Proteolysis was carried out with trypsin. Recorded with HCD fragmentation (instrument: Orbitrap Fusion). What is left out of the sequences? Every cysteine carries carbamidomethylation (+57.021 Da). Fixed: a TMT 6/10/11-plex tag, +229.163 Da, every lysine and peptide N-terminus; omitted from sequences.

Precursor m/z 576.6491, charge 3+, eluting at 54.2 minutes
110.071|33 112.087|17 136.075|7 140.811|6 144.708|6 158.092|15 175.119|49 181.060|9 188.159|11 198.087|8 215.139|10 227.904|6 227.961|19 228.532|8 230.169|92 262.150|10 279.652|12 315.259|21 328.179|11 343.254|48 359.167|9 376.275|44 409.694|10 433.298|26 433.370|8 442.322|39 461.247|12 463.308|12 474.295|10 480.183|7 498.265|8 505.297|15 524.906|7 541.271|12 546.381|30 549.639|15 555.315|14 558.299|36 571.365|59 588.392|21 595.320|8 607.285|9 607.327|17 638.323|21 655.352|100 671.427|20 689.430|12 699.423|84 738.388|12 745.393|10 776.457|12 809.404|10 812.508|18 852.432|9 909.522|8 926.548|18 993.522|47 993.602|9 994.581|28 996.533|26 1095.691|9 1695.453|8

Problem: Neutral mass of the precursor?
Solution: The m/z less the proton mass (1.00728), all multiplied by 3, is 1726.925 Da.

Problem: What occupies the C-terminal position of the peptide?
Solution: Arginine, written R.

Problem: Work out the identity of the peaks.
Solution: 175.119 (y1 +R); 461.247 (y4 +TGQ); 558.299 (y5 +P); 279.652 (y5²⁺); 655.352 (y6 +P); 328.179 (y6²⁺); 343.254 (b1 +I); 442.322 (b2 +V); 571.365 (b3 +E); 699.423 (b4 +Q); 812.508 (b5 +L); 926.548 (b6 +N); 158.092 (y1-NH3); 541.271 (y5-NH3); 638.323 (y6-NH3); 738.388 (y7-CH4SO); 852.432 (y8-CH4SO); 909.522 (b6-NH3); 315.259 (a1); 671.427 (a4); 555.315 (precursor-CH4SO³⁺); 112.087 (Imm-R-NH3); 230.169 (tag ion)

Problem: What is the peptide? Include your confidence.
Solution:
* IVEQLNM(+15.99)PPTGQR - very high, 99%

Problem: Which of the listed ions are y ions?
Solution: y1, y4, y5 and y6.

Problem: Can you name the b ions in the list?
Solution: b1, b2, b3, b4, b5 and b6.